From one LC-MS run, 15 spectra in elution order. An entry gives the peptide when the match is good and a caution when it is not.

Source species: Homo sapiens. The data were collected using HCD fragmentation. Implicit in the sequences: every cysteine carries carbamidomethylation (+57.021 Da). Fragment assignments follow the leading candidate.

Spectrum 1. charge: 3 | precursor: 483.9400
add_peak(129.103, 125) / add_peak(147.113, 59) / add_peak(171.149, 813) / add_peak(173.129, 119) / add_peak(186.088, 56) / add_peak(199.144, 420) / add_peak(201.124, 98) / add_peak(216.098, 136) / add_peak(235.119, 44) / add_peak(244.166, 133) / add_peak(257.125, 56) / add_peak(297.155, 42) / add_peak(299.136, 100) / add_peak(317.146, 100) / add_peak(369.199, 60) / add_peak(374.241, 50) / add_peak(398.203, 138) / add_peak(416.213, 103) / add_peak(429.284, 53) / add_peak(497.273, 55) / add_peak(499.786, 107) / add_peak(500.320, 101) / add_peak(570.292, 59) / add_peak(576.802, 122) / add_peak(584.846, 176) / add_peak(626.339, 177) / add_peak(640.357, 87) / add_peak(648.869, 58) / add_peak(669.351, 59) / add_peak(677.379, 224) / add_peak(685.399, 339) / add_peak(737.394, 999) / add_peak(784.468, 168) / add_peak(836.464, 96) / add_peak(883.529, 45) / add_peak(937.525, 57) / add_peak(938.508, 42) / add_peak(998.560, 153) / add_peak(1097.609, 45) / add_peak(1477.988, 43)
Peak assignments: 147.113 y1 | 374.241 y3 | 737.394 y6 | 369.199 y6++ | 836.464 y7 | 576.802 y10++ | 626.339 y11++ | 199.144 b2 | 129.103 y1-H2O | 171.149 a2 | 173.129 int. VT-CO | 201.124 int. VT | 216.098 int. TN | 235.119 int. PH | 299.136 int. TNT-H2O | 317.146 int. TNT | 416.213 int. VTNT
Sequences that fit:
* VVVTNTVPHEVQK (very strong)
Order not fixed by the main ion series: T4-T6, P8-E10, V11-Q12

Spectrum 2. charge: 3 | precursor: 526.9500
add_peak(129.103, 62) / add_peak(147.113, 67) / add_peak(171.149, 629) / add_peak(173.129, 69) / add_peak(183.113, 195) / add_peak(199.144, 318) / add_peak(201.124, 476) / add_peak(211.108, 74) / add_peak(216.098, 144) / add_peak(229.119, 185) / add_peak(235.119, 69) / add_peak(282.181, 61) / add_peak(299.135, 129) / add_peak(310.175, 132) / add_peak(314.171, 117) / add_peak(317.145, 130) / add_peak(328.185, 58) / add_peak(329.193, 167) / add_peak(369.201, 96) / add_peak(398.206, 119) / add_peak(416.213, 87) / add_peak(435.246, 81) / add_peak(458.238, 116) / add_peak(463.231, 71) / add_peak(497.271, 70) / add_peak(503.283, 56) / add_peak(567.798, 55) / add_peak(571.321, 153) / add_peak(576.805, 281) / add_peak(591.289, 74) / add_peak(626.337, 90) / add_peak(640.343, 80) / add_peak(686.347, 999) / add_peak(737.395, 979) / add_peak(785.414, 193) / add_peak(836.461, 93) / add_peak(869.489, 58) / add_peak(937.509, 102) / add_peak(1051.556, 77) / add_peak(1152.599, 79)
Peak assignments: 147.113 y1 | 503.283 y4 | 640.343 y5 | 737.395 y6 | 369.201 y6++ | 836.461 y7 | 937.509 y8 | 1051.556 y9 | 1152.599 y10 | 576.805 y10++ | 626.337 y11++ | 229.119 b2 | 328.185 b3 | 129.103 y1-H2O | 567.798 y10-H2O++ | 211.108 b2-H2O | 310.175 b3-H2O | 201.124 a2 | 171.149 int. VV-CO | 199.144 int. VV | 216.098 int. TN | 235.119 int. PH | 299.135 int. TNT-H2O | 317.145 int. TNT | 416.213 int. VTNT | 463.231 int. VPHE | 591.289 int. PHEVQ
Sequences that fit:
* EVVVTNTVPHEVQK (strong)
Order not fixed by the main ion series: E1-V2, E11-Q13

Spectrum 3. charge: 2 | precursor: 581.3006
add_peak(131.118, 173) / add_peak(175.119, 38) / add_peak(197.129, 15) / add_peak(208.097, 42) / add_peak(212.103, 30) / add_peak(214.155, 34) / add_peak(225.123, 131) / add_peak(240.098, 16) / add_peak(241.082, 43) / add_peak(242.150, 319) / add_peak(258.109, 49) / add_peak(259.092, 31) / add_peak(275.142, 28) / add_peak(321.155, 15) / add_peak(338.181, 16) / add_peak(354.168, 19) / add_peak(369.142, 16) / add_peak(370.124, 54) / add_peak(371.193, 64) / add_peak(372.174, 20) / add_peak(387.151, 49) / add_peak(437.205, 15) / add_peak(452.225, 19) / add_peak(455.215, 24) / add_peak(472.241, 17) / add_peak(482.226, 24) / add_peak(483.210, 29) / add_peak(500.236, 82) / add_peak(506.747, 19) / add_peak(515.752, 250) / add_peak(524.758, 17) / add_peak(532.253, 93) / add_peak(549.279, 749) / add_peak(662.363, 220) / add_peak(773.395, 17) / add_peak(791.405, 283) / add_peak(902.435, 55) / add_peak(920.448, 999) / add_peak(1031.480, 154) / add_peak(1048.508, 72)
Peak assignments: 175.119 y1 | 338.181 y2 | 452.225 y3 | 549.279 y4 | 275.142 y4++ | 662.363 y5 | 791.405 y6 | 920.448 y7 | 1048.508 y8 | 524.758 y8++ | 242.150 b2 | 371.193 b3 | 500.236 b4 | 321.155 y2-NH3 | 532.253 y4-NH3 | 773.395 y6-H2O | 902.435 y7-H2O | 1031.480 y8-NH3 | 515.752 y8-H2O++ | 225.123 b2-NH3 | 354.168 b3-NH3 | 482.226 b4-H2O | 483.210 b4-NH3 | 214.155 a2 | 472.241 a4 | 212.103 int. PN | 240.098 int. QE-H2O | 241.082 int. EE-H2O | 258.109 int. QE | 259.092 int. EE | 369.142 int. QEE-H2O | 372.174 int. EEI | 387.151 int. QEE
Sequences that fit:
* IQEEIPNYR (very strong)
Order not fixed by the main ion series: none

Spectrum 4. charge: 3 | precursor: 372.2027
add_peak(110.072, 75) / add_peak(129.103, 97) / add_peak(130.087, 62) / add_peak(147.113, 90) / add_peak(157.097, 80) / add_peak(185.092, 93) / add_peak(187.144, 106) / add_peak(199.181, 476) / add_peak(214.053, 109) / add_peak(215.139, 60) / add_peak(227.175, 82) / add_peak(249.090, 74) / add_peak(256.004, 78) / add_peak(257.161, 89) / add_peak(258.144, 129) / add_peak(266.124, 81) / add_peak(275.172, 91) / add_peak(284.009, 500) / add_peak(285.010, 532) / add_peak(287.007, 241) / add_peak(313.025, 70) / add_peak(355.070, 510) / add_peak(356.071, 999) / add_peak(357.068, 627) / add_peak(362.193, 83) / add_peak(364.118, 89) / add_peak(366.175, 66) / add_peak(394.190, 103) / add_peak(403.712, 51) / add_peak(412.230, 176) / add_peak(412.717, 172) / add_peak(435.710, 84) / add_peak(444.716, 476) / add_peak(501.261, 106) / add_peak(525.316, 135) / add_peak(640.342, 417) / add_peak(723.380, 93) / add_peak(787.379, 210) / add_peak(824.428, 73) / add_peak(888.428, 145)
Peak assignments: 147.113 y1 | 275.172 y2 | 412.230 y3 | 525.316 y4 | 640.342 y5 | 787.379 y6 | 394.190 y6++ | 888.428 y7 | 444.716 y7++ | 501.261 y8++ | 227.175 b2 | 129.103 y1-H2O | 130.087 y1-NH3 | 257.161 y2-H2O | 258.144 y2-NH3 | 723.380 y6-CH4SO | 362.193 y6-CH4SO++ | 824.428 y7-CH4SO | 412.717 y7-CH4SO++ | 435.710 y7-H2O++ | 199.181 a2 | 364.118 int. TM[Oxidation]D | 366.175 int. DLH | 110.072 imm H
Sequences that fit:
* LITM[Oxidation]DLHQK (weak)
* IITM[Oxidation]DLHQK (weak)
I/L variants: identical fragment masses.

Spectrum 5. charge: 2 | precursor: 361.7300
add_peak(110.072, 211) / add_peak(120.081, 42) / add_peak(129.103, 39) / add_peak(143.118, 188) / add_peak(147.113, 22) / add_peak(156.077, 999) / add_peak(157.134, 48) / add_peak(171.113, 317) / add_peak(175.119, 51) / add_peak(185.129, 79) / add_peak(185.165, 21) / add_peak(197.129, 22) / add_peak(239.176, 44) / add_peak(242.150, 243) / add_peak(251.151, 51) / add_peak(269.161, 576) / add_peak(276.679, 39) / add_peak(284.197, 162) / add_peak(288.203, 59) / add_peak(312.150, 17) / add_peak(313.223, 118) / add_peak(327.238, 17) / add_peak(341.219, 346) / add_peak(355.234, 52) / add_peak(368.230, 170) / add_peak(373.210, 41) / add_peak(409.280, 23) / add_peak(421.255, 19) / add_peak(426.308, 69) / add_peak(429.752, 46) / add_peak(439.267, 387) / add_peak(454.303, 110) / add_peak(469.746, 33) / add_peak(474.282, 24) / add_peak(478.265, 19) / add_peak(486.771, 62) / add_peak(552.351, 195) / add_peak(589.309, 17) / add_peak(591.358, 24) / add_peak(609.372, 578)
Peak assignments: 156.077 y1 | 269.161 y2 | 368.230 y3 | 439.267 y4 | 552.351 y5 | 276.679 y5++ | 609.372 y6 | 171.113 b2 | 284.197 b3 | 355.234 b4 | 454.303 b5 | 251.151 y2-H2O | 421.255 y4-H2O | 143.118 a2 | 327.238 a4 | 426.308 a5 | 157.134 int. IA-CO | 185.129 int. IA | 242.150 int. GIA | 341.219 int. GIAV | 110.072 imm H
Sequences that fit:
* LGIAVIH (weak)
* LGLAVIH (weak)
I/L variants: identical fragment masses.

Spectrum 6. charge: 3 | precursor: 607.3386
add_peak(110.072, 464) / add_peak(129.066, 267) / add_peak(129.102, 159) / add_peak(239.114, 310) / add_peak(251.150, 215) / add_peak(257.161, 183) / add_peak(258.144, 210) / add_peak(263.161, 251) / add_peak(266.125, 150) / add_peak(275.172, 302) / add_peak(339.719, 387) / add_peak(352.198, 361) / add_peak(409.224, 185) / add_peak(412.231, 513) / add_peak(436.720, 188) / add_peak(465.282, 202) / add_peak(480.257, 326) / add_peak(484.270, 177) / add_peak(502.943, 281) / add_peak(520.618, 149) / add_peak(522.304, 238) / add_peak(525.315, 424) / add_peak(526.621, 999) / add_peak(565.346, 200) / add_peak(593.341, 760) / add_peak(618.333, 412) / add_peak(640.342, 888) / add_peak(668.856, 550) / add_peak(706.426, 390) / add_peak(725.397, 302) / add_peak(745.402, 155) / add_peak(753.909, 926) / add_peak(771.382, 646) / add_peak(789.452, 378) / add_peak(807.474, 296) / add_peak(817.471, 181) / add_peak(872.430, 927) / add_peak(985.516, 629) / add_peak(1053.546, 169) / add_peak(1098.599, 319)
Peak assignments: 275.172 y2 | 412.231 y3 | 525.315 y4 | 263.161 y4++ | 640.342 y5 | 771.382 y6 | 872.430 y7 | 436.720 y7++ | 985.516 y8 | 1098.599 y9 | 618.333 y10++ | 668.856 y11++ | 725.397 y12++ | 753.909 y13++ | 502.943 y13+++ | 526.621 y14+++ | 129.102 y1-H2O | 257.161 y2-H2O | 258.144 y2-NH3 | 745.402 y13-NH3++ | 817.471 b8-H2O | 129.066 int. AG | 239.114 int. TH | 251.150 int. HI | 266.125 int. HQ | 352.198 int. LTH | 465.282 int. LTHI | 110.072 imm H
Sequences that fit:
* [Carbamyl]-AKAGLTHIITMDLHQK (strong)
Order not fixed by the main ion series: A1-K2, Q15-K16

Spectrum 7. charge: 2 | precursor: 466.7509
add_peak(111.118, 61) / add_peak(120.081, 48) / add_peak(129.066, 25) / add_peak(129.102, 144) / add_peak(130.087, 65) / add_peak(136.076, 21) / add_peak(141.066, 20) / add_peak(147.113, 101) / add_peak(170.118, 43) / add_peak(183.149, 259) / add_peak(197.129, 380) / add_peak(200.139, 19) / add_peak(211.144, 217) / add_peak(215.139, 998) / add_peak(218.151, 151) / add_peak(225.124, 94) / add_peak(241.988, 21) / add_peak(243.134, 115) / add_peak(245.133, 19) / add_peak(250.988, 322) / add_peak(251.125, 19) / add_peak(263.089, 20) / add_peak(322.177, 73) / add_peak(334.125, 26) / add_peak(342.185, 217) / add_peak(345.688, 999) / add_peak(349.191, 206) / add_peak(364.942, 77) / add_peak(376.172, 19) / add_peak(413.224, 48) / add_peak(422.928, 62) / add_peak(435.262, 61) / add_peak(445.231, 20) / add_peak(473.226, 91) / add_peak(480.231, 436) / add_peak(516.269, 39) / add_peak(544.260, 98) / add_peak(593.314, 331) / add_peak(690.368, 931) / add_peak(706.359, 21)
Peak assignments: 147.113 y1 | 218.151 y2 | 349.191 y3 | 480.231 y4 | 593.314 y5 | 690.368 y6 | 345.688 y6++ | 243.134 b2 | 129.102 y1-H2O | 130.087 y1-NH3 | 200.139 y2-H2O | 225.124 b2-H2O | 322.177 b3-H2O | 435.262 b4-H2O | 215.139 a2 | 183.149 int. LP-CO | 211.144 int. LP | 245.133 int. LM | 263.089 int. MM | 334.125 int. MMA | 342.185 int. PLM | 376.172 int. LMM | 473.226 int. PLMM | 544.260 int. PLMMA
Sequences that fit:
* ELPLMMAK (very strong)
Order not fixed by the main ion series: E1-L2

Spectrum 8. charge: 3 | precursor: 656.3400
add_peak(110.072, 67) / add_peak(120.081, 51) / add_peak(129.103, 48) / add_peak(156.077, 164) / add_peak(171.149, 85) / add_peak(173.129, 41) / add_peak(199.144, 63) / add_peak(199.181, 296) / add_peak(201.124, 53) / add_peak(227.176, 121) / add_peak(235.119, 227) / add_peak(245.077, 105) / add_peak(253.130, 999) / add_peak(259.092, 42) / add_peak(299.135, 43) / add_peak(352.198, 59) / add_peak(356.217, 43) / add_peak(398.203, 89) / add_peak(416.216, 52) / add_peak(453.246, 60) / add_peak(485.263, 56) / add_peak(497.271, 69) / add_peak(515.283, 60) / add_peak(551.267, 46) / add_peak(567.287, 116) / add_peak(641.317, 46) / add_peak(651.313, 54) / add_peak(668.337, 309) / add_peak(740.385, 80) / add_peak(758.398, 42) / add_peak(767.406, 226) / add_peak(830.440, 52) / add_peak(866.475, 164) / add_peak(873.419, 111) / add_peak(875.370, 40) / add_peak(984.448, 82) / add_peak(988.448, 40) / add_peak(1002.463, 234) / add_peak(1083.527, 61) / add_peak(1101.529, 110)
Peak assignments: 156.077 y1 | 253.130 y2 | 352.198 y3 | 453.246 y4 | 567.287 y5 | 668.337 y6 | 767.406 y7 | 866.475 y8 | 227.176 b2 | 356.217 b3 | 485.263 b4 | 758.398 b7 | 873.419 b8 | 1002.463 b9 | 1101.529 b10 | 235.119 y2-H2O | 651.313 y6-NH3 | 641.317 b6-H2O | 740.385 b7-H2O | 984.448 b9-H2O | 1083.527 b10-H2O | 199.181 a2 | 171.149 int. VV-CO | 173.129 int. VT-CO | 199.144 int. VV | 201.124 int. VT | 245.077 int. DE | 259.092 int. EE | 416.216 int. VTNT | 110.072 imm H
Sequences that fit:
* LIEESSVDEVVVTNTVPH (very strong)
Order not fixed by the main ion series: S5-V7

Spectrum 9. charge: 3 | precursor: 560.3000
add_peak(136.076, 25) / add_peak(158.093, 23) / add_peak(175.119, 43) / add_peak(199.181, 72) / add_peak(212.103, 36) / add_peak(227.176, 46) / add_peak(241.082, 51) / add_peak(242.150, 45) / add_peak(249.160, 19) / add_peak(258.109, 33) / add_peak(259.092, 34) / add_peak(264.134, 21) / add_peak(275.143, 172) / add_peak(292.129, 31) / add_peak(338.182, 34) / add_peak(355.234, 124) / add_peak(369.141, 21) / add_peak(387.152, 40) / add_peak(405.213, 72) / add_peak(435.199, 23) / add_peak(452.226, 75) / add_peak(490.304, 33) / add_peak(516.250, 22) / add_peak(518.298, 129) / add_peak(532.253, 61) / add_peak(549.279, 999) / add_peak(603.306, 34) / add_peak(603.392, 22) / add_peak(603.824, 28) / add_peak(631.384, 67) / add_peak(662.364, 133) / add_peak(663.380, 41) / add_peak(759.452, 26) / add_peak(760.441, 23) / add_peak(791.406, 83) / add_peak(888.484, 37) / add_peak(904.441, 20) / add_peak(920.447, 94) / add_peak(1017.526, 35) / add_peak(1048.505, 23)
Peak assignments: 175.119 y1 | 338.182 y2 | 452.226 y3 | 549.279 y4 | 275.143 y4++ | 662.364 y5 | 791.406 y6 | 920.447 y7 | 1048.505 y8 | 227.176 b2 | 355.234 b3 | 518.298 b4 | 631.384 b5 | 888.484 b7 | 1017.526 b8 | 158.093 y1-NH3 | 435.199 y3-NH3 | 532.253 y4-NH3 | 199.181 a2 | 490.304 a4 | 212.103 int. PN | 241.082 int. EE-H2O | 242.150 int. LQ | 258.109 int. QE | 259.092 int. EE | 264.134 int. QY-CO | 292.129 int. QY | 369.141 int. QEE-H2O | 387.152 int. QEE | 405.213 int. LQY | 136.076 imm Y
Sequences that fit:
* LLQYIQEEIPNYR (very strong)
Order not fixed by the main ion series: none

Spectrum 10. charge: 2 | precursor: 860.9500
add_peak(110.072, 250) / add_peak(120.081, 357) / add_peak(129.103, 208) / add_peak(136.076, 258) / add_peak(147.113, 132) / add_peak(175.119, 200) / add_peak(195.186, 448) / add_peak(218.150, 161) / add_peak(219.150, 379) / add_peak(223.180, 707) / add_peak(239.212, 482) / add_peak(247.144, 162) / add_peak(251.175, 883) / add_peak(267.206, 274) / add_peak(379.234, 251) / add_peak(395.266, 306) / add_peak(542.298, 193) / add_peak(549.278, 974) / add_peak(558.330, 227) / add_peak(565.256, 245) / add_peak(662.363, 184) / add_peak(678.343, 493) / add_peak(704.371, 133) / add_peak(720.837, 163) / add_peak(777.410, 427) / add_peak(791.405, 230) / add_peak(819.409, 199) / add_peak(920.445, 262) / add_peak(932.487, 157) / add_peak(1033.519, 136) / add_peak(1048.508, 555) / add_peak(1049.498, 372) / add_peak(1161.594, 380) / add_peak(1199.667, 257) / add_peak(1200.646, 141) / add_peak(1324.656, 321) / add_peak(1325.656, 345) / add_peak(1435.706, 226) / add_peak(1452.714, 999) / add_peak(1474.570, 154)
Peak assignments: 175.119 y1 | 549.278 y4 | 662.363 y5 | 791.405 y6 | 920.445 y7 | 1048.508 y8 | 1161.594 y9 | 1324.656 y10 | 1452.714 y11 | 251.175 b2-H2O | 379.234 b3-H2O | 542.298 b4-H2O | 136.076 imm Y | 1325.656 y10 13C
Sequences that fit:
* [Acetyl]-LLQYIQEEIPNYR (very strong)
Order not fixed by the main ion series: L1-L2, P10-Y12

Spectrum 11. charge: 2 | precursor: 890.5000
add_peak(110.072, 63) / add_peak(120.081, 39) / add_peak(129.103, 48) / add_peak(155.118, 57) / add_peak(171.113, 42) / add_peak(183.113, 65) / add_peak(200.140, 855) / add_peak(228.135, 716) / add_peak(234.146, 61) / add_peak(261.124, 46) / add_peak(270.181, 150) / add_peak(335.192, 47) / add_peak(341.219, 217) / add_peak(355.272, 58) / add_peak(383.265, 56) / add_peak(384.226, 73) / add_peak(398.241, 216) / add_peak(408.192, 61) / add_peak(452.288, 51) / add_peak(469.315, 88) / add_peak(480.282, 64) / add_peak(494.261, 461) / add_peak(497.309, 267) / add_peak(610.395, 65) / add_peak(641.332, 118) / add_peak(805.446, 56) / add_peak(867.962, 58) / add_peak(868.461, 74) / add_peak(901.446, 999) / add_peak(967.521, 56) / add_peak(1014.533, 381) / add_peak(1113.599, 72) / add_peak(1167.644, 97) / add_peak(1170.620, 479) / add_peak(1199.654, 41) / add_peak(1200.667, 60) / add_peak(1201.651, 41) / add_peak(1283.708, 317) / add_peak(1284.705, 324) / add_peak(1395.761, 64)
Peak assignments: 234.146 y2 | 494.261 y4 | 641.332 y5 | 901.446 y7 | 1014.533 y8 | 1113.599 y9 | 1170.620 y10 | 1283.708 y11 | 129.103 y1-H2O | 171.113 int. IG | 200.140 int. NI-CO | 228.135 int. NI | 261.124 int. PY | 270.181 int. IGV | 341.219 int. NII | 383.265 int. IIGV | 398.241 int. NIIG | 408.192 int. PYF | 120.081 imm F | 1284.705 y11 13C
Sequences that fit:
* [Acetyl]-ARNIIGVIPYFPYSK (very strong)
Order not fixed by the main ion series: A1-I4, P9-Y10, P12-Y13, S14-K15

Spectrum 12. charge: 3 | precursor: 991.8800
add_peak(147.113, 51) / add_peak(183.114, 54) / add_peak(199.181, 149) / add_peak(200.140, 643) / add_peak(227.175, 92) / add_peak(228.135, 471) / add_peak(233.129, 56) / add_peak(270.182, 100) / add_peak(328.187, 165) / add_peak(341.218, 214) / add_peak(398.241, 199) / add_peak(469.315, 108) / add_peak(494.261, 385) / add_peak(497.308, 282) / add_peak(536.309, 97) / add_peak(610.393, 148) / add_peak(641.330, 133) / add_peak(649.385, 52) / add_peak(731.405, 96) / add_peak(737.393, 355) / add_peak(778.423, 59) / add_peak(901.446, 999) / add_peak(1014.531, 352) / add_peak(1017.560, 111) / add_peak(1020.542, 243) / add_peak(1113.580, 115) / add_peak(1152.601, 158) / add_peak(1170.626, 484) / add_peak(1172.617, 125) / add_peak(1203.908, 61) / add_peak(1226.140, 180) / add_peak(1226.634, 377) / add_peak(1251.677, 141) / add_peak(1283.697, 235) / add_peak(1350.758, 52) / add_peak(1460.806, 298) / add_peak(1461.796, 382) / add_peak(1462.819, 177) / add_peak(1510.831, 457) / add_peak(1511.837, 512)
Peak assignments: 147.113 y1 | 494.261 y4 | 641.330 y5 | 901.446 y7 | 1014.531 y8 | 1170.626 y10 | 1283.697 y11 | 1510.831 y13 | 227.175 b2 | 1152.601 y10-H2O | 199.181 a2 | 270.182 int. IGV | 341.218 int. NII | 398.241 int. NIIG | 1511.837 y13 13C
Sequences that fit:
* LIMAYALKTACARNIIGVIPYFPYSK (strong)
Order not fixed by the main ion series: M3-R13, N14-I15, G17-V18, P20-Y21, P23-S25

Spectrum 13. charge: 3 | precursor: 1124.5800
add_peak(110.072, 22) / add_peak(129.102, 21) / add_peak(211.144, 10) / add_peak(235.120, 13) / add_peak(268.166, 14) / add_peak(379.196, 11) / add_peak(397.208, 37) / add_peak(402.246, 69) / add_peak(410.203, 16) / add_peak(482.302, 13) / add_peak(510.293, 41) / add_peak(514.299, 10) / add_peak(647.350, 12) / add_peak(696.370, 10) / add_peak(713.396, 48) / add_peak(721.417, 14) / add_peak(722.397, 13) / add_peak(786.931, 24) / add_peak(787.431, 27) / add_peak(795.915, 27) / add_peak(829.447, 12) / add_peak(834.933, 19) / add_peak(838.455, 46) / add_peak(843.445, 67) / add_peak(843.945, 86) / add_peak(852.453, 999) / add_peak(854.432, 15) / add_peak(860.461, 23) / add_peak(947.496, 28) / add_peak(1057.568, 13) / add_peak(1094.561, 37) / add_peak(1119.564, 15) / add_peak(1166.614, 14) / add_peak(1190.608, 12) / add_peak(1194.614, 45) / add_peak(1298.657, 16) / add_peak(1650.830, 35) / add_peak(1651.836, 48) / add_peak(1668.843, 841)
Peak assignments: 402.246 y3 | 713.396 y6 | 860.461 y7 | 947.496 y8 | 1094.561 y9 | 1298.657 y11 | 1668.843 y14 | 834.933 y14++ | 696.370 y6-NH3 | 843.445 y7-NH3 | 1650.830 y14-H2O | 647.350 b12-NH3++ | 843.945 b15-NH3++ | 1057.568 b19-NH3++ | 110.072 imm H | 1651.836 y14-H2O 13C
Sequences that fit:
* KAGLTHIITM[Oxidation]DLHQKEIQGFFSFPVDNLR (strong)
Order not fixed by the main ion series: K1-K15, E16-Q18, G19-F20, P24-D26, N27-R29

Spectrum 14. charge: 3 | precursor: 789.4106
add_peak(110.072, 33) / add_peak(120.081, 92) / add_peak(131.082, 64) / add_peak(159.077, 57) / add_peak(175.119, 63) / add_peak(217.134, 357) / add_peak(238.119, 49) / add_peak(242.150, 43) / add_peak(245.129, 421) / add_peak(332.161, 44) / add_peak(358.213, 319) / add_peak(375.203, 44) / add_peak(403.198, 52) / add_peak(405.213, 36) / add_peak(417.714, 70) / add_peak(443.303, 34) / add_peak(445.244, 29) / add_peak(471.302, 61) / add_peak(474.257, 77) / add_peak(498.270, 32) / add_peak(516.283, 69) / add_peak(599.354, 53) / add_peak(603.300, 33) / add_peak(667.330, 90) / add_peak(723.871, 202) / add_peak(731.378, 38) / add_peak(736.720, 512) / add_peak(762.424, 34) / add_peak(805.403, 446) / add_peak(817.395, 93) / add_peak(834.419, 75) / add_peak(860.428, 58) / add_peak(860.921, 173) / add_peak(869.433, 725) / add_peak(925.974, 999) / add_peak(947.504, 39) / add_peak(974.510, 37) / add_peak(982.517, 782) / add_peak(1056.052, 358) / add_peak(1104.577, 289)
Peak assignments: 834.419 y7 | 417.714 y7++ | 947.504 y8 | 474.257 y8++ | 603.300 y10++ | 667.330 y11++ | 723.871 y12++ | 805.403 y13++ | 869.433 y14++ | 925.974 y15++ | 982.517 y16++ | 1056.052 y17++ | 1104.577 y18++ | 736.720 y18+++ | 159.077 b2 | 403.198 b4 | 516.283 b5 | 817.395 y7-NH3 | 860.428 y14-H2O++ | 860.921 y14-NH3++ | 238.119 b3-H2O | 498.270 b5-H2O | 131.082 a2 | 375.203 a4 | 217.134 int. PF-CO | 242.150 int. LQ | 245.129 int. PF | 332.161 int. SPF | 358.213 int. PFL | 471.302 int. PFLL | 762.424 int. PFLLQY | 120.081 imm F
Sequences that fit:
* ASPFLLQYIQEEIPNYRN[Deamidated]AV (moderate)
* ASPFLLQYIQEEIPN[Deamidated]YRNAV (very weak)
Too few site-determining ions to place the modification firmly.

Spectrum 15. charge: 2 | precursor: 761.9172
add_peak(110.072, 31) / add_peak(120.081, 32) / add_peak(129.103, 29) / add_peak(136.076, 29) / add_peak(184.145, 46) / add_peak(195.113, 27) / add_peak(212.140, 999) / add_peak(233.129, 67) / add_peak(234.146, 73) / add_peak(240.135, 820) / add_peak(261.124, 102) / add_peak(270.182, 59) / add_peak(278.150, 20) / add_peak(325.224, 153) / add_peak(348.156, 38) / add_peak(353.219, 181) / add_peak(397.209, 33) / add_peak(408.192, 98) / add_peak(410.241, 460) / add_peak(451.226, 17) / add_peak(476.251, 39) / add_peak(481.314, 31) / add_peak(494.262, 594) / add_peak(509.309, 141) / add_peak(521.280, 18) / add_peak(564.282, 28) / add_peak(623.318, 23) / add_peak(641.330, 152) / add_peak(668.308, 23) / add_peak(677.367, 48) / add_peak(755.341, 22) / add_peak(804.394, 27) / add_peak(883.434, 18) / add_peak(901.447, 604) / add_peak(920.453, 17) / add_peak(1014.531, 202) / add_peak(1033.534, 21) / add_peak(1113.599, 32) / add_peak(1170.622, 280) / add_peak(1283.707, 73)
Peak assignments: 901.447 y9 | 451.226 y9++ | 1014.531 y10 | 1113.599 y11 | 1170.622 y12 | 1283.707 y13 | 240.135 b2 | 353.219 b3 | 410.241 b4 | 509.309 b5 | 129.103 y1-H2O | 623.318 y6-NH3 | 883.434 y9-H2O | 212.140 a2 | 325.224 a3 | 481.314 a5 | 195.113 int. PP | 270.182 int. LGV
Sequences that fit:
* [Gln->pyro-Glu]-QKLGVLSSSQNGPPK (strong)
Order not fixed by the main ion series: Q1-K2, S7-K15